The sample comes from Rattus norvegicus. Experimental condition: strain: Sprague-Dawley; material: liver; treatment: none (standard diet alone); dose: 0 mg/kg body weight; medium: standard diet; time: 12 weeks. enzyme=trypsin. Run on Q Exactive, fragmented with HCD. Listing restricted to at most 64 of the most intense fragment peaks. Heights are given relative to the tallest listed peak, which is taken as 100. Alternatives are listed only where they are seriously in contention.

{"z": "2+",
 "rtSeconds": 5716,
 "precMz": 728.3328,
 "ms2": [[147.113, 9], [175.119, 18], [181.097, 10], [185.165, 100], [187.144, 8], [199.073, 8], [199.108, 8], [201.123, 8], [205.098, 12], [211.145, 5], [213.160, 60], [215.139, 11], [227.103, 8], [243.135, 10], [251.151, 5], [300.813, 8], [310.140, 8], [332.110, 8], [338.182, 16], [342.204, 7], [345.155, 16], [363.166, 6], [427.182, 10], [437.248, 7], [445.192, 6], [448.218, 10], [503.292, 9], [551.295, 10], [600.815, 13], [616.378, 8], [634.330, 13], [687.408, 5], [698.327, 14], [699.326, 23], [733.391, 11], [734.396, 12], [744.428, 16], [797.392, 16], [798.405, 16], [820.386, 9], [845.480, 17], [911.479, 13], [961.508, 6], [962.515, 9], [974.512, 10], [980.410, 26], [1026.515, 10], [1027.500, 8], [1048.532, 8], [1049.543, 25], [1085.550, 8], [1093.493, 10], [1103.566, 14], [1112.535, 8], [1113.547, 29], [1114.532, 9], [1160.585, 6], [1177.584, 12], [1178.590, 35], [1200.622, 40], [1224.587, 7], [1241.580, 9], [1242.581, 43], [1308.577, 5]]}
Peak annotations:
147.11: y_1+ +K
448.22: y_3+ +WD
820.39: y_7+
980.41: y_8+ +C(+57.02)
1093.49: y_9+ +I
1308.58: y_12+ +GGT
205.10: b_2+ +FG
363.17: b_4+ +GT
345.16: b_4-H2O+
Best candidate: FGGTIC(+57.02)SGDIWDK
ID confidence: 0.90
Formula: C64H94N16O21S
Theoretical neutral mass: 1454.6500 Da
Precursor mass error: +0.7 ppm
Matched intensity: 11%
Bonds covered: 7 of 12
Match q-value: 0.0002
Source protein: Complement C8 alpha chain (C8a, D3ZWD6)
Position in protein: 69-81
Taxon: Rattus norvegicus
Measured neutral mass: 1454.651 Da
Stretches of unproven order: G3-T4, S7-I10, W11-D12
Probably co-isolated: VLESDLVM(+15.99)NVYR, 2+, precursor 727.37. Ions: y_1+ 175.12, b_2+ 213.16, y_2+ 338.18, b_3+ 342.20, y_3+ 437.25, y_4+ 551.30, y_5+ 698.33, y_6+ 797.39, y_9+ 1112.54, y_10+ 1241.58